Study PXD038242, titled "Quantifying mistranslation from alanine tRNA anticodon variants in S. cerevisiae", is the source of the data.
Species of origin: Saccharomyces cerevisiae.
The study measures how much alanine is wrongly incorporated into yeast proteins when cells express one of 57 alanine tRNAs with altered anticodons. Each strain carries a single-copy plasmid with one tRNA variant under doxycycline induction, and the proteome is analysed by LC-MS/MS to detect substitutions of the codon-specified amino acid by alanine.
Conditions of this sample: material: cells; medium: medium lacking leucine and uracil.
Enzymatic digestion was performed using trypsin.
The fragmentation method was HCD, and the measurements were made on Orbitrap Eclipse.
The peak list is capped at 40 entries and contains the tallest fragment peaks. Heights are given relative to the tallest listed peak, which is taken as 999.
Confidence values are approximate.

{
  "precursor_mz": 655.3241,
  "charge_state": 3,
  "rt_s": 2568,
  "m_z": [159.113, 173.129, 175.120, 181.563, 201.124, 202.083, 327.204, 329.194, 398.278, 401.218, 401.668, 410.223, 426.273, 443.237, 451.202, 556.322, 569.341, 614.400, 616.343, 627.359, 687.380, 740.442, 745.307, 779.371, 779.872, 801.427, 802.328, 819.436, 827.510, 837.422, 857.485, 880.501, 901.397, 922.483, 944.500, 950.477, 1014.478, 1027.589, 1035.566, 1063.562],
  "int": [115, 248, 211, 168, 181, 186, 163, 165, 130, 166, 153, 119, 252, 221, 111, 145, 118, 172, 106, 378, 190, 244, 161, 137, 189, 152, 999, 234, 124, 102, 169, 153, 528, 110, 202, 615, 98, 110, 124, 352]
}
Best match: RLEK[Acetyl]YSMLVGGC[Carbamidomethyl]DTHR
Confidence: 90%
Elemental formula: C82H134N26O26S2; Theoretical neutral mass: 1962.9404 Da; Mass error: +5.1 ppm; Bond coverage: 7 of 15; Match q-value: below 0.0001; Protein: Nicotinate-nucleotide pyrophosphorylase [carboxylating] (BNA6, P43619); Location: 151-166; Order taken from the database: R1-K4, Y5-S6, G11-H15
Annotation: 175.12 y1 +R, 745.31 y6, 802.33 y7 +G, 401.67 y7^2+, 901.40 y8 +V, 451.20 y8^2+, 1014.48 y9 +L, 569.34 b4, 819.44 b6 +YS, 410.22 b6^2+, 950.48 b7 +M, 1063.56 b8 +L, 801.43 b6-H2O, 401.22 b6-H2O^2+, 922.48 a7, 1035.57 a8, 327.20 LVGG internal